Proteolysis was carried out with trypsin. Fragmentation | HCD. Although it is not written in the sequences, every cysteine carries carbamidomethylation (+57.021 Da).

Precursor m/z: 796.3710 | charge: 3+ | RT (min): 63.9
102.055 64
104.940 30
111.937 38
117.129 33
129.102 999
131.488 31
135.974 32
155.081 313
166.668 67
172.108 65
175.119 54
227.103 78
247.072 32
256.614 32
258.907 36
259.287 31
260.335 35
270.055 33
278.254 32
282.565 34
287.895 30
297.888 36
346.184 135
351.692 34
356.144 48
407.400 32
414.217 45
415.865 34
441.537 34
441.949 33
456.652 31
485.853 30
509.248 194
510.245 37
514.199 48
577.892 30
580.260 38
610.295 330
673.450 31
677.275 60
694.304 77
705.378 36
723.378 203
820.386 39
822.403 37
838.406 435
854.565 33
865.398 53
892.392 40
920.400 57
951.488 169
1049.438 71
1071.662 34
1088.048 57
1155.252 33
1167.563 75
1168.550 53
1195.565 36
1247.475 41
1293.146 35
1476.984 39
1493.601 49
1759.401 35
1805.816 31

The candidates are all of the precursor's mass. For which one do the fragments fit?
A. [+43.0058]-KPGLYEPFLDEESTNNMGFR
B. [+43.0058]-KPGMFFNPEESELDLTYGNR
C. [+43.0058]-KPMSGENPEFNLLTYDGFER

The peptide is [+43.0058]-KPGMFFNPEESELDLTYGNR (B).

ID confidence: 98%
Interpreted peaks: imm(E) (102.055), b(3)-NH3++ (155.081), b(1)+ (172.108), y(1)+ (175.119), PE internal (227.103), y(3)+ (346.184), PEE internal (356.144), y(4)+ (509.248), PGMFF internal (580.260), y(5)+ (610.295), PGMFFN internal (694.304), y(6)+ (723.378), y(7)+ (838.406), b(7)+ (865.398), y(8)+ (951.488), y(10)+ (1167.563)